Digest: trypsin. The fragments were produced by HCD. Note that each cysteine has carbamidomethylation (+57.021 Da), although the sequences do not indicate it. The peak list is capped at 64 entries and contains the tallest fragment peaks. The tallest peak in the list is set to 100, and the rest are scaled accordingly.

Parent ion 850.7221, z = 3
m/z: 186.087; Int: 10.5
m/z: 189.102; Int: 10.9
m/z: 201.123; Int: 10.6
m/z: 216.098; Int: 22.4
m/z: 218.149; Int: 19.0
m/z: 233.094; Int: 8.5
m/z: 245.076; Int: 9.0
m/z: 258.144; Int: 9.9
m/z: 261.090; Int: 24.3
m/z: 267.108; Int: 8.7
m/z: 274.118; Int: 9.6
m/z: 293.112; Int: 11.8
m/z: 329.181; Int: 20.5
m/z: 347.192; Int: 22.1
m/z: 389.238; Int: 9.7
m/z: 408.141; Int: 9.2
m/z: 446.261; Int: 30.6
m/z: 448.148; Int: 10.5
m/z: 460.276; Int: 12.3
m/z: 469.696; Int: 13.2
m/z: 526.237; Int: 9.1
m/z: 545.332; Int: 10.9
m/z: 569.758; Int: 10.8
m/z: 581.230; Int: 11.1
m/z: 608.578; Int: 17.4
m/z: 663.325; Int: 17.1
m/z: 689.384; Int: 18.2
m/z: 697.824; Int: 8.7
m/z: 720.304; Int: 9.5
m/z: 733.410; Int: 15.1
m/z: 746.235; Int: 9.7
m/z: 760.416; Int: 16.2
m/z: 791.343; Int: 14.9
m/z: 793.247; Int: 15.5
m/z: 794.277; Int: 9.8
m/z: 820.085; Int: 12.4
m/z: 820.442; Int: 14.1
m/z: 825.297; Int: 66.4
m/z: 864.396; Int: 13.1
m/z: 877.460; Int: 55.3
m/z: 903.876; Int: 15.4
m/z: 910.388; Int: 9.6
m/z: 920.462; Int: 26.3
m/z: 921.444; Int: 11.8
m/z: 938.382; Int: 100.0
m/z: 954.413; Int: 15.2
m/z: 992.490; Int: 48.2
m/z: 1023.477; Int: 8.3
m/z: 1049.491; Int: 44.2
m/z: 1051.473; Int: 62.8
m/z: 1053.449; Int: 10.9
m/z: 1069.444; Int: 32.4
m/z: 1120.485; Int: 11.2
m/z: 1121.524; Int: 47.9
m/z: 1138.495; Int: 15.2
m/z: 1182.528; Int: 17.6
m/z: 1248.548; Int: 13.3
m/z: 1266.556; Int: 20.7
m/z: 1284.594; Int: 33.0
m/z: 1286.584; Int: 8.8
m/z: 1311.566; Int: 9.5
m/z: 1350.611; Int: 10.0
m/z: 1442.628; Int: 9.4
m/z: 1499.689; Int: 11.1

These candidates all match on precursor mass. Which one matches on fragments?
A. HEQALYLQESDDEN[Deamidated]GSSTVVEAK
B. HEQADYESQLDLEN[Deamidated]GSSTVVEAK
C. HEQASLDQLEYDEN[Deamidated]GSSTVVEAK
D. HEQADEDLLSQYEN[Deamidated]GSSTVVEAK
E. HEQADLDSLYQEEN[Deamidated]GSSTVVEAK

Answer: D
Per candidate, the matched b and y ions number 10 for A, 11 for B, 10 for C, 21 for D and 11 for E.

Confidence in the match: 99%
Annotation: 938.382 b8, 825.297 b7, 1051.473 b9, 877.460 y9, 992.490 y10, 1121.524 y11, 1284.594 y12, 446.261 y4, 216.098 SQ internal, 347.192 y3, 1266.556 b11, 329.181 y3-H2O, 218.149 y2, 1138.495 b10, 733.410 y7, 820.442 y8, 1248.548 b11-H2O, 469.696 b8^2, 293.112 YE internal, 1120.485 b10-H2O, 1499.689 y14, 581.230 b5, 545.332 y5, 569.758 b10^2, 201.123 y2-NH3, 910.388 a8, 408.141 YEN[Deamidated] internal, 526.237 b9^2, 245.076 DE internal, 267.108 b2, 697.824 y13-H2O^2, 1023.477 a9